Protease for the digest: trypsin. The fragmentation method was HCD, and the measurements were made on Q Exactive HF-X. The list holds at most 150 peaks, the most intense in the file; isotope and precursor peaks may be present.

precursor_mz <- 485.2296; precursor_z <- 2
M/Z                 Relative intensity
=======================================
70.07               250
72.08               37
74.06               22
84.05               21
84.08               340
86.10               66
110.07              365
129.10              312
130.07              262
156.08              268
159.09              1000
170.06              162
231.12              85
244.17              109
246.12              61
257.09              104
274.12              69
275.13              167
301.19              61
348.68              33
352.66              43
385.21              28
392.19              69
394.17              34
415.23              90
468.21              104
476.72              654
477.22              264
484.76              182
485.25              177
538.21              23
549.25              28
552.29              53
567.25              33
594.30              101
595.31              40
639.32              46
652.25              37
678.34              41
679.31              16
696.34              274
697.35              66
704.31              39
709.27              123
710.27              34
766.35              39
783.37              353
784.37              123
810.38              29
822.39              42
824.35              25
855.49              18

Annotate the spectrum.
y2 at 244.17, y3 at 301.19, y4 at 415.23, y5 at 552.29, y6 at 639.32, y7 at 696.34, y7^2 at 348.68, y8 at 783.37, y8^2 at 392.19, b2 at 274.12, y1-H2O at 129.10, y7-H2O at 678.34, y7-NH3 at 679.31, y8-NH3 at 766.35, b6-NH3 at 652.25, b7-NH3 at 709.27, a2 at 246.12, prec-NH3^2 at 476.72, immonium P at 70.07, immonium K-NH3 at 84.08, immonium H at 110.07, immonium W at 159.09, prec-NH3^2 isotope at 477.22, y7 isotope at 697.35, b7-NH3 isotope at 710.27, y8 isotope at 784.37

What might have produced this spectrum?
WSGSHNGPK
Estimated confidence: 99%
Other possibilities: nothing close

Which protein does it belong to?
Kinesin-like protein KIF18B (Kif18b, Q6PFD6), residues 56 to 64.

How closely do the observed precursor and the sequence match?
The expected m/z is 485.2305, making the error -1.8 ppm.

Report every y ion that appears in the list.
y2, y3, y4, y5, y6, y7 and y8.